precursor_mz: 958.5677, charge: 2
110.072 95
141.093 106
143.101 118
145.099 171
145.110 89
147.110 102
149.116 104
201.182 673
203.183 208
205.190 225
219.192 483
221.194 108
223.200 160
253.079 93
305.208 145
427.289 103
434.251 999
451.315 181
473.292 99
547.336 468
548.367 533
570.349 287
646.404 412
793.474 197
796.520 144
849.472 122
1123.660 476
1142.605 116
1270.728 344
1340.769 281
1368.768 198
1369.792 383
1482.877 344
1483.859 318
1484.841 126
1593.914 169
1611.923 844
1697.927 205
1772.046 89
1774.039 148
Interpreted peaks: 434.251 b1, 548.367 y2, 1123.660 y7, 547.336 b2, 646.404 b3, 1369.792 y9, 1270.728 y8, 1482.877 y10, 1340.769 a9, 1368.768 b9, 793.474 b4, 451.315 y1, 305.208 cleaved tag, 1142.605 b7, 253.079 int(TE(+21.98))
Leading candidate: (+304.21)-EIVFPTELIPK(+304.21) + a sodium ion in place of a proton (+21.982 Da) (site open) (prob. 90%)
Source protein: Uncharacterized protein (C7M84_009146, A0A3R7M492) | Organism: Penaeus vannamei | Measured neutral mass: 1915.121 Da

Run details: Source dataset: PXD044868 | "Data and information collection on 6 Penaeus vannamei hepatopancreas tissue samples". The sample is from Penaeus vannamei. Conditions of this sample: material: hepatopancreas; treatment: white spot syndrome virus infection; time: 12 h post infection. The digestion used trypsin. Source instrument: Q Exactive HF.